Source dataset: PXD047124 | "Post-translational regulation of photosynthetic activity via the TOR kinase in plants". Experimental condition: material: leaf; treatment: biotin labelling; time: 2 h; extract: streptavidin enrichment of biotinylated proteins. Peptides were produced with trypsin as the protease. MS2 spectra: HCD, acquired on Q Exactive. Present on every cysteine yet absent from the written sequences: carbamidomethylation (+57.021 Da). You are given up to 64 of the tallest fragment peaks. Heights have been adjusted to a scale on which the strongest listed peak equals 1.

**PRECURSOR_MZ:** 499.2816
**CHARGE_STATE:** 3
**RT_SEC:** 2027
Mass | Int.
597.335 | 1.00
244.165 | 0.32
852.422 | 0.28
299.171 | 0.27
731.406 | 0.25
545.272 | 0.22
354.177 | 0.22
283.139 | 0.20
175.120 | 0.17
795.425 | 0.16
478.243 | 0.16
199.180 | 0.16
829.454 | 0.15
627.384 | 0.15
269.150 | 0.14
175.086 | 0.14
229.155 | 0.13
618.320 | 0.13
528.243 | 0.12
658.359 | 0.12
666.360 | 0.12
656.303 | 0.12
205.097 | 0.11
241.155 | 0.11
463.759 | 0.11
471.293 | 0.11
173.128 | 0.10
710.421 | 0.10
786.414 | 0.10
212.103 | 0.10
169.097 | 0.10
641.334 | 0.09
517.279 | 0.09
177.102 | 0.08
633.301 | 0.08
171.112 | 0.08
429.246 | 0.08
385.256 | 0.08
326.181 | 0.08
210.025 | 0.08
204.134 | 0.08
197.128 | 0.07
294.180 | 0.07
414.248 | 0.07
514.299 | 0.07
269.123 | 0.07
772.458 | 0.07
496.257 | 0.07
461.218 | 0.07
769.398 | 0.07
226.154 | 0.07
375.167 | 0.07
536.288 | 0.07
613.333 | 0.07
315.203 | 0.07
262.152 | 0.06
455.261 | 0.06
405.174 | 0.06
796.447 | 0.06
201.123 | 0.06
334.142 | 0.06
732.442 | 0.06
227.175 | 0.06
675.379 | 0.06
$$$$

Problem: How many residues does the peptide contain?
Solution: 14 residues.

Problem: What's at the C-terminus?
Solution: K, that is, lysine.

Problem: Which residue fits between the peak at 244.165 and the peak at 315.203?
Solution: The peaks are 71.038 apart, matching alanine (A) with residue mass 71.037.

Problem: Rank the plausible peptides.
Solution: LGPNYLQLPANAPK [very strong, 99%]

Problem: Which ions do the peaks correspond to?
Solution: 597.335 (y6); 244.165 (y2); 299.171 (y6 2+); 545.272 (b5); 354.177 (internal PANA); 283.139 (internal PAN); 528.243 (b5-NH3); 658.359 (b6); 710.421 (y7); 786.414 (b7); 641.334 (b6-NH3); 517.279 (a5); 171.112 (b2); 429.246 (y4); 269.123 (internal GPN); 226.154 (y2-H2O); 375.167 (internal PNY); 315.203 (y3)

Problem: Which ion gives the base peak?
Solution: The peak at m/z 597.335 is the ion y6, which here means the last 6 residues (PANAPK), charge 1+.